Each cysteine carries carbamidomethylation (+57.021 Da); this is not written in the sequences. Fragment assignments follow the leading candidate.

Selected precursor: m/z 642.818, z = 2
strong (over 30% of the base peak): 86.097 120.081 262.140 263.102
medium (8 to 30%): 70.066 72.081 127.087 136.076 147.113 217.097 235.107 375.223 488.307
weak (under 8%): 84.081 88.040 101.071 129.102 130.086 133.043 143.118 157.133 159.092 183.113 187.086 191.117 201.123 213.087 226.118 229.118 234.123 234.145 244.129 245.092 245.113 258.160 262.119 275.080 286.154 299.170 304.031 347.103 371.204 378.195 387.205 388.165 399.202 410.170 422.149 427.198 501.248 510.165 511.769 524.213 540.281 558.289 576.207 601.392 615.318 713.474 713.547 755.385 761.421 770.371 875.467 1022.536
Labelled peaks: imm. K-NH3 84.081; imm. L/I 86.097; imm. D 88.040; imm. F 120.081; y1-H2O 129.102; y1-NH3 130.086; imm. C(cam) 133.043; y1 147.113; internal ID-CO 201.123; internal ID 229.118; internal FN-CO 234.123; a2 235.107; y2-H2O 244.129; b2-H2O 245.092; y2-NH3 245.113; internal FN 262.119; y2 262.140; b2 263.102; internal NC 275.080; y3 375.223; internal CIL 387.205; internal NCI 388.165; b3 410.170; internal FNC 422.149; y4 488.307; internal NCIL 501.248; y8^2 511.769; b4 524.213; y5 601.392; y6 761.421; y7 875.467; y8 1022.536
ID: FDFNCILIDK
Reliability: 99%
Modifications: only the fixed ones
Calculated mass: 1283.6220 Da
Cleavages seen: 8 of 9
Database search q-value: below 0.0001
Protein match: Proteasome subunit beta (CNAG_02886, J9VQ27)
Measured neutral mass: 1283.621 Da
Stretches of unproven order: F1-D2

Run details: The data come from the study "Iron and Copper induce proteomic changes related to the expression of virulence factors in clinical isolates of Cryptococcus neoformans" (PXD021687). The material is from Cryptococcus neoformans VNI. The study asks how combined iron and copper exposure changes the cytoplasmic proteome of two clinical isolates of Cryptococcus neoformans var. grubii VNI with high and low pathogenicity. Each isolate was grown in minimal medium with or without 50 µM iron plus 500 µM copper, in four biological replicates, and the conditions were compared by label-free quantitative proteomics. Conditions of this sample: strain: clinical isolate 2807 (VNI); material: cytoplasmic protein extract of yeast cells; medium: minimal medium. Digestion: trypsin. The experiment used Q Exactive HF as its mass spectrometer.